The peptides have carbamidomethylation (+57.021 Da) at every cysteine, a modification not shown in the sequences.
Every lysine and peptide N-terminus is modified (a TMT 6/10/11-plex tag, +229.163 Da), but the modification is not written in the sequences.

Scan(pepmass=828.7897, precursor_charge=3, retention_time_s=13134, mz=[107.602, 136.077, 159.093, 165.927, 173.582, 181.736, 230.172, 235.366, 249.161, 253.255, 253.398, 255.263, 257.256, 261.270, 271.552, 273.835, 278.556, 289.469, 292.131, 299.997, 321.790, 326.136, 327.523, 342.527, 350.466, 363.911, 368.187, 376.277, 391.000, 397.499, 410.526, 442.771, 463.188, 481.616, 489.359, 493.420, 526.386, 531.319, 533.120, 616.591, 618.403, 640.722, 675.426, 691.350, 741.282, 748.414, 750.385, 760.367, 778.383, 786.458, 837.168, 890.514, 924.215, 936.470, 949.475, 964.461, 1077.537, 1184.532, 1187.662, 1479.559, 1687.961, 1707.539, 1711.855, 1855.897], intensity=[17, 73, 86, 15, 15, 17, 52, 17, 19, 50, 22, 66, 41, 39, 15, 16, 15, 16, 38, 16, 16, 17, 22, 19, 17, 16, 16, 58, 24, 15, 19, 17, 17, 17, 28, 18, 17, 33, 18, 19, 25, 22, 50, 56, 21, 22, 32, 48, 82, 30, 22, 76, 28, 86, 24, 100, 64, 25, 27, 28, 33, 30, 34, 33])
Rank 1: GLMCSWIYQLLSQGEIK - very strong, 99%
Molecular formula: C107[13C]8H184N24[15N]2O30S2 | Mass error: +6.1 ppm | Matched intensity: 47% | Cleavages seen: 10 of 16
Fragment matches: 136.077 is imm. Y, 159.093 is imm. W, 230.172 is cleaved tag, 376.277 is y1, 489.359 is y2, 531.319 is b3, 618.403 is y3, 675.426 is y4, 691.350 is b4, 750.385 is a5, 760.367 is b5-H2O, 778.383 is b5, 786.458 is y5-NH3, 890.514 is y6, 936.470 is a6, 964.461 is b6, 1077.537 is b7

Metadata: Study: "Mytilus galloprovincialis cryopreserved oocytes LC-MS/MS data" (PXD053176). Sample organism: Mytilus galloprovincialis. Digested with trypsin. The measurements were made on LTQ Orbitrap Elite.